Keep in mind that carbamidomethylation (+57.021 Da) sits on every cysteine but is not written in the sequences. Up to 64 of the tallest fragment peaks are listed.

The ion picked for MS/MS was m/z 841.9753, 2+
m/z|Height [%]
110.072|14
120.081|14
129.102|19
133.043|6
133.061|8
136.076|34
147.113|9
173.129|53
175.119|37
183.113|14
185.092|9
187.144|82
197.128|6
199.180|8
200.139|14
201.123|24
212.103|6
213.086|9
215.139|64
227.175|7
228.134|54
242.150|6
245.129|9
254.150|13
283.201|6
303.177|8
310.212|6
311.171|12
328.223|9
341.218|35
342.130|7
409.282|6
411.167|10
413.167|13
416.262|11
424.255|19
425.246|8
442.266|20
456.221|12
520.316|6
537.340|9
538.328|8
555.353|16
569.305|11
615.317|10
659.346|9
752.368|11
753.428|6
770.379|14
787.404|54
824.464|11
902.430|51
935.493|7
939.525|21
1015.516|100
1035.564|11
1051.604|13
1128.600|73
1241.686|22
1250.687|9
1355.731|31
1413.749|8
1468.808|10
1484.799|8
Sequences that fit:
#1 TIINLILDQNELQR, probability 99%
Modified residues: none
Formula: C73H127N21O24
Theoretical neutral mass: 1681.9363 Da
Residues the ladder does not order: T1-I2, N10-E11
Assigned peaks:
175.119	y1
187.144	a2
197.128	b2-H2O
199.180	int(II-CO)
200.139	int(IN-CO)
215.139	b2
227.175	int(II)
228.134	int(IN)
242.150	int(LQ)
303.177	y2
310.212	b3-H2O
328.223	b3
341.218	int(IIN)
416.262	y3
424.255	b4-H2O
442.266	b4
537.340	b5-H2O
538.328	b5-NH3
555.353	b5
659.346	y5
770.379	y6-NH3
787.404	y6
902.430	y7
1015.516	y8
1128.600	y9
1241.686	y10
1355.731	y11
1468.808	y12

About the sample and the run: Species listed for the study: Spodoptera frugiperda and Trichoplusia ni. Experimental condition: strain: Sf21; material: cells; extract: tryptic peptides, high pH reversed-phase prefractionated; method: MaxQuant Andromeda peak list, HCD FTMS. Protease for the digest: trypsin. Where isotope peaks gave a fragment's charge, it was converted to its singly charged m/z.